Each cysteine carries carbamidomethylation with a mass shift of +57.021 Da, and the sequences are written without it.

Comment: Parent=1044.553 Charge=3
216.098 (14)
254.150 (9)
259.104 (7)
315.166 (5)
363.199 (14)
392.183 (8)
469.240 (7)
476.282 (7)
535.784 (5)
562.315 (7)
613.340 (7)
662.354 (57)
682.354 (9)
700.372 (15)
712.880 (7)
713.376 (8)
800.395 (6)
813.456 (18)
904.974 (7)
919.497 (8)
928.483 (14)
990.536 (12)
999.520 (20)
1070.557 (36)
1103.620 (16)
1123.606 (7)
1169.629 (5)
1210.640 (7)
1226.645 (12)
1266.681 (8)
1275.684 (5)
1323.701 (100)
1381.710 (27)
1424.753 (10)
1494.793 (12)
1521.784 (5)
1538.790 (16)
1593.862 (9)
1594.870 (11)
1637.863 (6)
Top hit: (carb)-QSPLISHLALYDIVNTPGVAADLSHISTR (0.85)
Calculated mass: 3130.6411 Da; Explained intensity: 92%; Backbone bonds with an ion: 21 of 28; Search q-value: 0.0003; Organism: Nematostella vectensis; Order not shown by the fragments: Q1-S2, P3-L4, I5-L8, S27-R29
Peak assignments:
216.098: NT internal
254.150: PGV internal
259.104: b2
315.166: VNT internal
363.199: y3
392.183: LYD internal
469.240: b4
476.282: y4
535.784: y10(2+)
613.340: y5
662.354: y13(2+)
700.372: y6
712.880: y14(2+)
713.376: y14(2+) iso1
813.456: y7
904.974: b16(2+)
919.497: b8
928.483: y8
990.536: b9
999.520: y9
1070.557: y10
1103.620: b10
1169.629: y11
1226.645: y12
1266.681: b11
1323.701: y13
1381.710: b12
1424.753: y14
1494.793: b13
1538.790: y15
1593.862: b14
1594.870: b14 iso1
1637.863: y16

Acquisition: Sampled organism(s): Nematostella vectensis. The digest was prepared with trypsin. The spectra come from Q Exactive, and fragmentation was by HCD.